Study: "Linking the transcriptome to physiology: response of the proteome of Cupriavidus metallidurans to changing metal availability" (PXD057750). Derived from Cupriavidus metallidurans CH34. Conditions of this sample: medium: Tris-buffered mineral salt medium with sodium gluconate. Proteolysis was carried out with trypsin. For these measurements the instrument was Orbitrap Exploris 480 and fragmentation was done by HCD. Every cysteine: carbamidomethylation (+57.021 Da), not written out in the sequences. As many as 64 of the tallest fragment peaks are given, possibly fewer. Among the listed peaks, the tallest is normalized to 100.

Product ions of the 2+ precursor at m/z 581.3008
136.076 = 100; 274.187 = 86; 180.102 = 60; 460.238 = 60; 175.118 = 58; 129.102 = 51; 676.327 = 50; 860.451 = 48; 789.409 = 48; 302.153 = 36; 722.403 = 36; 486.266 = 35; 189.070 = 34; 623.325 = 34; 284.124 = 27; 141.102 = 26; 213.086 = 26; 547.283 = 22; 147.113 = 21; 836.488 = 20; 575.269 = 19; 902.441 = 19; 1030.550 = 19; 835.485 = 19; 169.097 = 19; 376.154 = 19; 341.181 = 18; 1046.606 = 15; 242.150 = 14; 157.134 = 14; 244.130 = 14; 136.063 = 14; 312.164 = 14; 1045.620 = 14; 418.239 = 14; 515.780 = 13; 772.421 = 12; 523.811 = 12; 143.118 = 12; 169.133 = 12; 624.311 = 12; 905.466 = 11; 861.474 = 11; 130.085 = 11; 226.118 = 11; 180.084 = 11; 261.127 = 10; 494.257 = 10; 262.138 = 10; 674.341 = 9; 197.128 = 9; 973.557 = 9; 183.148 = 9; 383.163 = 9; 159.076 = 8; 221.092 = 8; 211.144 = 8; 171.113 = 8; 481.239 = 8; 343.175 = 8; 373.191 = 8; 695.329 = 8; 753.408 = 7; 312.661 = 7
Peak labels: y1 (175.12), y3 (418.24), y4 (547.28), y5 (676.33), y6 (789.41), y7 (860.45), y9 (1030.55), y9^2+ (515.78), b2 (189.07), b3 (302.15), b4 (373.19), b5 (486.27), internal GLA (242.15)
Top hit: MGLALEEKDR
Estimated confidence: high
Elemental formula: C48H84N14O17S | Matched intensity: 28% | Bonds covered: 8 of 9 | Protein: Ribonucleoside-diphosphate reductase (nrdA, Q1LIR6) | Protein positions: 331-340 | Protein's organism: Cupriavidus metallidurans | Neutral mass: 1160.587 Da | Peptide ends: one end was not made by the enzyme | Stretches of unproven order: K8-D9